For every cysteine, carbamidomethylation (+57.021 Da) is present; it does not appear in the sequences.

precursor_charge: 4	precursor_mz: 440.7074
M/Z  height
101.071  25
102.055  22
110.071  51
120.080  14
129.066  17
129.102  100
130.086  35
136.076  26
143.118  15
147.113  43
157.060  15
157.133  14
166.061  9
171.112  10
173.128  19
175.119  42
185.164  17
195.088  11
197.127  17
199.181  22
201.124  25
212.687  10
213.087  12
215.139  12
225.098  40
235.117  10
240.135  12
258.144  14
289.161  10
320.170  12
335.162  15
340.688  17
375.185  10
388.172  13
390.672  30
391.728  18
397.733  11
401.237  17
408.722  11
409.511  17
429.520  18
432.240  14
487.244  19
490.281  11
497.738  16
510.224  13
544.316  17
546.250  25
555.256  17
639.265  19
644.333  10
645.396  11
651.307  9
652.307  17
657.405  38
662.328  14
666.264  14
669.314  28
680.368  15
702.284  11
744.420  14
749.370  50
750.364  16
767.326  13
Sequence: SNGHTSADQLSEEKEK
Est. probability: 0.60
Observed mass: 1758.800 Da
Identified fragments: 147.113 y1 | 662.328 y5 | 749.370 y6 | 375.185 y6^2 | 129.102 y1-18 | 130.086 y1-17 | 258.144 y2-18 | 644.333 y5-18 | 487.244 y8-17^2 | 101.071 immonium Q | 102.055 immonium E | 110.071 immonium H

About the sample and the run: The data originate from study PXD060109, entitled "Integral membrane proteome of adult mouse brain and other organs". Material from Mus musculus was analysed. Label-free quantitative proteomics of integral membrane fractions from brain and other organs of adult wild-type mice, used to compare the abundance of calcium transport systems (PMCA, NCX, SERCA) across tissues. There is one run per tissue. Conditions of this sample: genotype: wild type; material: intestine; extract: integral membrane fraction (carbonate-extracted); time: adult. Proteins were proteolysed with trypsin.